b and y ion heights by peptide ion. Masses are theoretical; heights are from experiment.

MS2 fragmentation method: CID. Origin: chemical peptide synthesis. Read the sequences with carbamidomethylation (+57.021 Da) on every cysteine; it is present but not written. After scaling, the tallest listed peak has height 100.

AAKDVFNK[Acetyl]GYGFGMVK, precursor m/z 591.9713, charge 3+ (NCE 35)
mz[193.605]=1 [b4 2+]
mz[246.181]=8 [y2]
mz[271.176]=3 [b3]
mz[316.674]=1 [b6 2+]
mz[373.695]=3 [b7 2+]
mz[377.222]=3 [y3]
mz[386.203]=2 [b4]
mz[401.202]=13 [y7 2+]
mz[429.713]=9 [y8 2+]
mz[434.243]=18 [y4]
mz[458.748]=59 [b8 2+]
mz[485.272]=13 [b5]
mz[487.259]=32 [b9 2+]
mz[514.765]=28 [y9 2+]
mz[568.790]=63 [b10 2+]
mz[571.787]=40 [y10 2+]
mz[581.312]=16 [y5]
mz[632.340]=25 [b6]
mz[638.333]=100 [y6]
mz[645.321]=25 [y11 2+]
mz[670.835]=8 [b12 2+]
mz[694.855]=5 [y12 2+]
mz[699.346]=6 [b13 2+]
mz[746.383]=8 [b7]
mz[752.369]=6 [y13 2+]
mz[764.866]=26 [b14 2+]
mz[801.396]=50 [y7]
mz[814.401]=33 [b15 2+]
mz[816.416]=20 [y14 2+]
mz[851.935]=2 [y15 2+]
mz[858.418]=95 [y8]
mz[916.489]=7 [b8]
mz[973.510]=7 [b9]
mz[1028.523]=4 [y9]

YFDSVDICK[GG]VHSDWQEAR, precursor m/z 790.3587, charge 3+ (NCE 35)
mz[246.156]=4 [y2]
mz[311.139]=12 [b2]
mz[375.199]=2 [y3]
mz[426.166]=14 [b3]
mz[503.257]=4 [y4]
mz[513.198]=6 [b4]
mz[514.731]=8 [y8 2+]
mz[564.265]=5 [y9 2+]
mz[612.266]=7 [b5]
mz[685.334]=14 [y10 2+]
mz[689.337]=13 [y5]
mz[727.293]=9 [b6]
mz[739.840]=5 [b11 2+]
mz[765.349]=49 [y11 2+]
mz[804.363]=4 [y6]
mz[821.891]=49 [y12 2+]
mz[840.377]=5 [b7]
mz[879.405]=77 [y13 2+]
mz[891.396]=14 [y7]
mz[928.939]=18 [y14 2+]
mz[933.909]=1 [b14 2+]
mz[972.455]=70 [y15 2+]
mz[997.939]=2 [b15 2+]
mz[1000.408]=1 [b8]
mz[1028.454]=12 [y8]
mz[1029.969]=100 [y16 2+]
mz[1062.460]=10 [b16 2+]
mz[1097.979]=2 [b17 2+]
mz[1103.503]=15 [y17 2+]
mz[1127.523]=3 [y9]
mz[1242.546]=1 [b9]
mz[1341.614]=2 [b10]

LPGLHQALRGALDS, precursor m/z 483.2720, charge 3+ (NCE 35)
mz[211.144]=2 [b2]
mz[221.077]=3 [y2]
mz[323.687]=2 [b6 2+]
mz[359.206]=2 [b7 2+]
mz[405.198]=1 [y4]
mz[462.219]=2 [y5]
mz[465.754]=45 [y9 2+]
mz[493.798]=1 [b9 2+]
mz[518.309]=3 [b5]
mz[557.828]=13 [b11 2+]
mz[614.370]=30 [b12 2+]
mz[618.321]=1 [y6]
mz[619.336]=13 [y12 2+]
mz[667.862]=54 [y13 2+]
mz[671.883]=100 [b13 2+]
mz[731.405]=3 [y7]
mz[802.442]=1 [y8]

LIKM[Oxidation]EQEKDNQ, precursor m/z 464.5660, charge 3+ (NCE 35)
mz[147.076]=2 [y1]
mz[227.175]=14 [b2]
mz[380.207]=3 [b6 2+]
mz[381.175]=1 [y6 2+]
mz[444.728]=5 [b7 2+]
mz[445.696]=2 [y7 2+]
mz[504.241]=2 [y4]
mz[519.214]=2 [y8 2+]
mz[566.289]=7 [b9 2+]
mz[583.261]=100 [y9 2+]
mz[623.311]=23 [b10 2+]
mz[631.348]=14 [b5]
mz[633.284]=5 [y5]
mz[639.803]=14 [y10 2+]

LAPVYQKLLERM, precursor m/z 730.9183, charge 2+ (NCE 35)
mz[306.159]=2 [y2]
mz[435.202]=2 [y3]
mz[540.797]=6 [y8 2+]
mz[548.286]=6 [y4]
mz[590.331]=2 [y9 2+]
mz[638.858]=100 [y10 2+]
mz[656.393]=11 [b11 2+]
mz[661.370]=8 [y5]
mz[672.372]=2 [b6]
mz[674.376]=5 [y11 2+]
mz[789.465]=6 [y6]
mz[913.551]=3 [b8]
mz[917.524]=7 [y7]
mz[1026.635]=2 [b9]
mz[1080.587]=8 [y8]
mz[1155.677]=1 [b10]
mz[1179.655]=1 [y9]
mz[1276.708]=4 [y10]

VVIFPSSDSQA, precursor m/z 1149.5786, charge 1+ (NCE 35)
mz[459.297]=1 [b4]
mz[643.381]=3 [b6]
mz[691.289]=100 [y7]
mz[730.413]=4 [b7]
mz[838.358]=94 [y8]
mz[845.440]=10 [b8]
mz[932.472]=11 [b9]
mz[951.442]=30 [y9]
mz[1060.531]=51 [b10]

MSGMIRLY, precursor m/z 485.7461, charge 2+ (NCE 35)
mz[182.081]=23 [y1]
mz[219.080]=33 [b2]
mz[276.101]=18 [b3]
mz[282.679]=1 [y4 2+]
mz[295.165]=27 [y2]
mz[338.667]=10 [b6 2+]
mz[348.199]=2 [y5 2+]
mz[376.710]=4 [y6 2+]
mz[395.209]=25 [b7 2+]
mz[407.142]=25 [b4]
mz[420.226]=7 [y7 2+]
mz[451.266]=36 [y3]
mz[520.226]=12 [b5]
mz[564.350]=60 [y4]
mz[676.327]=64 [b6]
mz[695.391]=11 [y5]
mz[752.412]=100 [y6]
mz[789.411]=37 [b7]
mz[839.444]=55 [y7]

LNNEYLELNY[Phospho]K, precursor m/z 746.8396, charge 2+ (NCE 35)
mz[228.134]=8 [b2]
mz[342.177]=5 [b3]
mz[373.660]=3 [y5 2+]
mz[390.142]=22 [y2]
mz[430.202]=4 [y6 2+]
mz[471.220]=24 [b4]
mz[504.185]=49 [y3]
mz[511.733]=2 [y7 2+]
mz[576.255]=3 [y8 2+]
mz[617.269]=96 [y4]
mz[633.276]=18 [y9 2+]
mz[634.283]=20 [b5]
mz[690.298]=19 [y10 2+]
mz[859.396]=93 [y6]
mz[876.410]=16 [b7]
mz[989.494]=12 [b8]
mz[1022.459]=100 [y7]
mz[1103.537]=5 [b9]
mz[1151.502]=18 [y8]
mz[1265.545]=40 [y9]
mz[1346.566]=7 [b10]
mz[1379.588]=2 [y10]